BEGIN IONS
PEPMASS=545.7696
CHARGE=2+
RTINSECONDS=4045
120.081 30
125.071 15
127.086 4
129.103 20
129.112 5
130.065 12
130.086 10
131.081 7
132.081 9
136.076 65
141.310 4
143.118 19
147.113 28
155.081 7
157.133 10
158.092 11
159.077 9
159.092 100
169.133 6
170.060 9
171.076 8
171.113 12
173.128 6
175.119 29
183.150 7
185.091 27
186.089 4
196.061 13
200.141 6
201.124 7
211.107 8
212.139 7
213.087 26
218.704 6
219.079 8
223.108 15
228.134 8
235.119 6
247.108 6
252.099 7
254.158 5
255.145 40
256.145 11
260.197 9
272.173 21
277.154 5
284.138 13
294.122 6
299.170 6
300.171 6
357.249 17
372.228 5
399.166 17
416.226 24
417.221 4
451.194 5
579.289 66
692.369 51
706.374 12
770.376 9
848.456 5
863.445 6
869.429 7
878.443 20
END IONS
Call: DPWLYGSPR
How sure: 0.99
Chemical formula: C51H71N13O14; Theoretical neutral mass: 1089.5243 Da; Error: +0.3 ppm; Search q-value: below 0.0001; Taxon: Proteus mirabilis; Measured neutral mass: 1089.525 Da; Order not shown by the fragments: D1-P2, G6-S7
Assignments: 129.112 -> R immonium | 136.076 -> Y immonium | 158.092 -> y_1-NH3 | 159.092 -> W immonium | 175.119 -> y_1 | 185.091 -> a_2 | 213.087 -> b_2 | 255.145 -> y_2-NH3 | 256.145 -> internal PW-CO | 272.173 -> y_2 | 277.154 -> internal LY | 284.138 -> internal PW | 300.171 -> internal WL | 399.166 -> b_3 | 416.226 -> y_4 | 579.289 -> y_5 | 692.369 -> y_6 | 878.443 -> y_7

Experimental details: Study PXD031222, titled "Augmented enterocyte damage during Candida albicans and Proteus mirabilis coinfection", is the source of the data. The study's record names Candida albicans and Proteus mirabilis HI4320. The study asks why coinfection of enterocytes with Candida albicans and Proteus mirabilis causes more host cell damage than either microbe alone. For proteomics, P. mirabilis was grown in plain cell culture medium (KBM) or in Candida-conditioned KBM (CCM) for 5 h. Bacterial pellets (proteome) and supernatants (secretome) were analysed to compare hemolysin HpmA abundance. The sample: strain: HI4320; medium: KBM cell culture medium; treatment: none (unconditioned medium); time: 5 h. The peptides result from digestion with trypsin. Data were collected on Q Exactive HF.